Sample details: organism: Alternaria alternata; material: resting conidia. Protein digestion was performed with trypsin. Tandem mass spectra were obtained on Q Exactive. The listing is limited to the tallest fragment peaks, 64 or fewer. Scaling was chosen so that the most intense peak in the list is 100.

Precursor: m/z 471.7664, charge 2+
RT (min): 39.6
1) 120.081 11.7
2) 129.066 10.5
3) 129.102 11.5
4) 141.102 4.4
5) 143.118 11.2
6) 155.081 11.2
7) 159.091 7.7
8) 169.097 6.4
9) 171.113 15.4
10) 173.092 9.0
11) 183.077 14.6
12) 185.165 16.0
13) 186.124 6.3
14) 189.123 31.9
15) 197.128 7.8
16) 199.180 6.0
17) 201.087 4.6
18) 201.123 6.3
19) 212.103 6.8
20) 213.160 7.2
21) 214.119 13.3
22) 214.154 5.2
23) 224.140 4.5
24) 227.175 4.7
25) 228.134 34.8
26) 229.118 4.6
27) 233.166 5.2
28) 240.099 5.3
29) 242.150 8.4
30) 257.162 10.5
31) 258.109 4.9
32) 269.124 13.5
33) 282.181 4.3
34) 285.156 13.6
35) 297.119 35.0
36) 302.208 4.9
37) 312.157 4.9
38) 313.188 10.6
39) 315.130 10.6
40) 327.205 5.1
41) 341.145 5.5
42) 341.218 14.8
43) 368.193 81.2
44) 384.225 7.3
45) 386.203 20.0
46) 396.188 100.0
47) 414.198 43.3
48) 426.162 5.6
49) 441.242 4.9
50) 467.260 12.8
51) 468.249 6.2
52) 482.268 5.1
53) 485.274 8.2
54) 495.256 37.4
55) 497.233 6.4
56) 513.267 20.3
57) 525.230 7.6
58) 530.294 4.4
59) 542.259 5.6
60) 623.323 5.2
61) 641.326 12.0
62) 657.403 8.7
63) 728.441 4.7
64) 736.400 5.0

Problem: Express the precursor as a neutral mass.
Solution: A neutral mass of 941.518 Da follows from (m/z − 1.00728) × 2.

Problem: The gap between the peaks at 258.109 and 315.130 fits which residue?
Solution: Gap 57.021: glycine (G), residue mass 57.021.

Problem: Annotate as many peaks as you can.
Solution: 129.07 (int. AG), 171.11 (y2-H2O), 173.09 (a2), 183.08 (b2-H2O), 185.17 (int. LV-CO), 189.12 (y2), 201.09 (b2), 213.16 (int. LV), 214.12 (int. GGV), 214.15 (int. QL-CO), 228.13 (int. VQ), 240.10 (b3-H2O), 242.15 (int. QL), 258.11 (b3), 285.16 (int. AGGV), 297.12 (b4-H2O), 302.21 (y3), 313.19 (int. GGVV), 315.13 (b4), 327.21 (int. VVQ), 341.22 (int. VQL), 384.23 (int. GVVQ), 386.20 (a5), 396.19 (b5-H2O), 414.20 (b5), 485.27 (a6), 495.26 (b6-H2O), 513.27 (b6), 623.32 (b7-H2O), 641.33 (b7), 736.40 (b8-H2O)

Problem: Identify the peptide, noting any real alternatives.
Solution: {"EAGGVVQLVA": "firm, 99%"}

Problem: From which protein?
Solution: Large ribosomal subunit protein uL15 (AA0117_g11396, A0A177D6U9, Alternaria alternata), residues 139 to 148; the same sequence is also encoded elsewhere (other genes: 1).

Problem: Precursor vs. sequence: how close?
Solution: +0.1 ppm, based on a calculated m/z of 471.7664.

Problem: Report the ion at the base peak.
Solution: m/z 396.188 is labelled b5-H2O, which refers to the first 5 residues (EAGGV), charge 1+ after loss of water.

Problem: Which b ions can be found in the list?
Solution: b2, b3, b4, b5, b6 and b7.